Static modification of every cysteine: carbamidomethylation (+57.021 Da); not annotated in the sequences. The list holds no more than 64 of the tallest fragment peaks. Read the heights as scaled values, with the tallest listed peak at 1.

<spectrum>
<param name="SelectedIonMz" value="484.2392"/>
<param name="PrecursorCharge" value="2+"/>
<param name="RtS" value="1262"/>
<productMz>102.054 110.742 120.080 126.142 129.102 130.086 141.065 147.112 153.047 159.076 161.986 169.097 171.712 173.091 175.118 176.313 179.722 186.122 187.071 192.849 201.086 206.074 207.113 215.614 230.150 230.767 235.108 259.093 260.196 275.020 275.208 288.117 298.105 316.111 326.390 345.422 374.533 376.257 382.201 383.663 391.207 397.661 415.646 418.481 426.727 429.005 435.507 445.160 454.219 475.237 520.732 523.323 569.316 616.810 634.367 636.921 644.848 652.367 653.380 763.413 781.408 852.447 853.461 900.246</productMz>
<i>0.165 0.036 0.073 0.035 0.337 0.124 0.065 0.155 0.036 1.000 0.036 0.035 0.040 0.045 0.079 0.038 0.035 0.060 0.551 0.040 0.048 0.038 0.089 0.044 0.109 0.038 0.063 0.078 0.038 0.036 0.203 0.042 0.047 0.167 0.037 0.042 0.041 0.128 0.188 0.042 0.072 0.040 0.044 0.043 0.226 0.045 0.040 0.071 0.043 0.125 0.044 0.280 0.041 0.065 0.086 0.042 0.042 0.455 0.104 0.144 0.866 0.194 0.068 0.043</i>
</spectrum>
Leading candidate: N(+0.98)AEEFTKK (99%)
Modified residues: deamidation on N1; Calculated mass: 966.4658 Da; Precursor error: -2.0 ppm; Backbone bonds with an ion: 7 of 7; Observed mass: 966.464 Da
Peaks accounted for:
102.054: Imm-E
120.080: Imm-F
129.102: y1-H2O
130.086: y1-NH3
147.112: y1
159.076: a2
173.091: internal AE-CO
187.071: b2
201.086: internal AE
230.150: internal TK
259.093: internal EE
275.208: y2
288.117: a3
298.105: b3-H2O
316.111: b3
376.257: y3
382.201: y6-H2O++
391.207: y6++
426.727: y7++
445.160: b4
475.237: prec-H2O++
523.323: y4
652.367: y5
781.408: y6
852.447: y7

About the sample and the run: This one is from Homo sapiens. Enzymatic digestion was performed using trypsin. The experiment used HCD for fragmentation.